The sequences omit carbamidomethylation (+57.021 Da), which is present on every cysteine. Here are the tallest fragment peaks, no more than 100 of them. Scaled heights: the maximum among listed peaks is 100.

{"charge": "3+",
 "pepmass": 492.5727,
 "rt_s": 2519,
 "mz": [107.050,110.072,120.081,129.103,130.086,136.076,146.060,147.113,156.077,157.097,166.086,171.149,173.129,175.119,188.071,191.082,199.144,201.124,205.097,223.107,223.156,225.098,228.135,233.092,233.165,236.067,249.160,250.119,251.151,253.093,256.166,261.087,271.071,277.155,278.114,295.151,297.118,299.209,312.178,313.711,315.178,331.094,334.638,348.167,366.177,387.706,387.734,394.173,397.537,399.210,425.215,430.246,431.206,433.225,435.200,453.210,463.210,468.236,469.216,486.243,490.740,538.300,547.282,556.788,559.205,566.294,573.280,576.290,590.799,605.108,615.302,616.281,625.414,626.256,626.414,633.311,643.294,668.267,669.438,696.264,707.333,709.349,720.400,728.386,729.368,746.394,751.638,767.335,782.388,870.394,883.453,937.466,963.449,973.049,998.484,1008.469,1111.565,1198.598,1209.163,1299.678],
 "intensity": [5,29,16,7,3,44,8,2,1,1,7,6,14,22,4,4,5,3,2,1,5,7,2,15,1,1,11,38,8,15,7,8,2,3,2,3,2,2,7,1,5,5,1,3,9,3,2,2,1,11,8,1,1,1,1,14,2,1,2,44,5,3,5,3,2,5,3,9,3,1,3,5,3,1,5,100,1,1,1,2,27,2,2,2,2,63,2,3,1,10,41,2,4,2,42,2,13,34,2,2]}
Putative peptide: NYSIDHLFSSHR (confidence 99%)
Chemical formula: C65H94N20O20
Calculated monoisotopic mass: 1474.6953 Da
Mass error: +0.6 ppm
Matched intensity: 72%
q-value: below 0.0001
From protein: MBL fold metallo-hydrolase (FUT82_04235, A0A0B7GTR1)
Order not shown by the fragments: N1-Y2
Identified fragments: {"y1": 175.12, "y2": 312.18, "y3": 399.21, "y4": 486.24, "y5": 633.31, "y6": 746.39, "y7": 883.45, "y8": 998.48, "y9": 1111.57, "y10": 1198.60, "b2": 278.11, "y2-NH3": 295.15, "y4-H2O": 468.24, "y4-NH3": 469.22, "y5-H2O": 615.30, "y5-NH3": 616.28, "y6-H2O": 728.39, "y6-NH3": 729.37, "y7-H2O²⁺": 433.23, "y8-H2O²⁺": 490.74, "y9-H2O²⁺": 547.28, "y10-H2O²⁺": 590.80, "b2-NH3": 261.09, "a2": 250.12, "int. SI-CO": 173.13, "int. SI": 201.12, "int. HL-CO": 223.16, "int. SH": 225.10, "int. HL": 251.15, "int. DH": 253.09, "int. IDH": 366.18, "int. SIDH": 453.21, "H immonium": 110.07, "F immonium": 120.08, "Y immonium": 136.08}

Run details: The sample: organism: Treponema phagedenis; material: cell pellet. The protease here was trypsin. Spectra from Q Exactive.